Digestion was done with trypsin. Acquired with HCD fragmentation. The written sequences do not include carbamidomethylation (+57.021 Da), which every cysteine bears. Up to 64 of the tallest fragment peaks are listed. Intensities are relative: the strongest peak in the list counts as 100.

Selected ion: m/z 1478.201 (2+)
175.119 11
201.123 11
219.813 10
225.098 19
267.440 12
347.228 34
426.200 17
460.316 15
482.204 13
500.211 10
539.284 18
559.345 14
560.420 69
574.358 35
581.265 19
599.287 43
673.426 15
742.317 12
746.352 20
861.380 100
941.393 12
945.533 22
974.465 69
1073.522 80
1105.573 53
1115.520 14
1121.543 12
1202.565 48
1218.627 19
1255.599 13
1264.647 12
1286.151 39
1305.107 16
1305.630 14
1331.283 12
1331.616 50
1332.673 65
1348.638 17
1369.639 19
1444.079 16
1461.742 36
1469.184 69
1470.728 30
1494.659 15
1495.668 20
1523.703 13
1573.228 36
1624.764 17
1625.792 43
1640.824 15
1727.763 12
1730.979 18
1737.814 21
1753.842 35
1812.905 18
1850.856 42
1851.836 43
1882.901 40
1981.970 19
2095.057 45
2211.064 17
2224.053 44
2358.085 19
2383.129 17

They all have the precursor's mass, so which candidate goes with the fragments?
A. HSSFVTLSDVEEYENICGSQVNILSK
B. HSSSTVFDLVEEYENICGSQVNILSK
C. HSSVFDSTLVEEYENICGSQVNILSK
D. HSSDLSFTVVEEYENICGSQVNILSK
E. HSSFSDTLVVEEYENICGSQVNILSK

Option: B; peptide: HSSSTVFDLVEEYENICGSQVNILSK. Looking at matched b and y ions, we get 20 for A, 25 for B, 22 for C, 20 for D and 20 for E.

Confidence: 0.99
Interpreted peaks: 201.123 (TV internal) | 225.098 (b(2)) | 347.228 (y(3)) | 460.316 (y(4)) | 482.204 (b(5)-H2O) | 500.211 (b(5)) | 574.358 (y(5)) | 581.265 (b(6)-H2O) | 599.287 (b(6)) | 673.426 (y(6)) | 746.352 (b(7)) | 861.380 (b(8)) | 945.533 (y(9)) | 974.465 (b(9)) | 1073.522 (b(10)) | 1105.573 (y(10)) | 1202.565 (b(11)) | 1218.627 (y(11)) | 1305.107 (b(23)++) | 1331.616 (b(12)) | 1332.673 (y(12)) | 1461.742 (y(13)) | 1469.184 (p-H2O++) | 1494.659 (b(13)) | 1495.668 (b(13) isotope) | 1753.842 (y(15)) | 1850.856 (b(16)) | 1882.901 (y(16)) | 1981.970 (y(17)) | 2095.057 (y(18))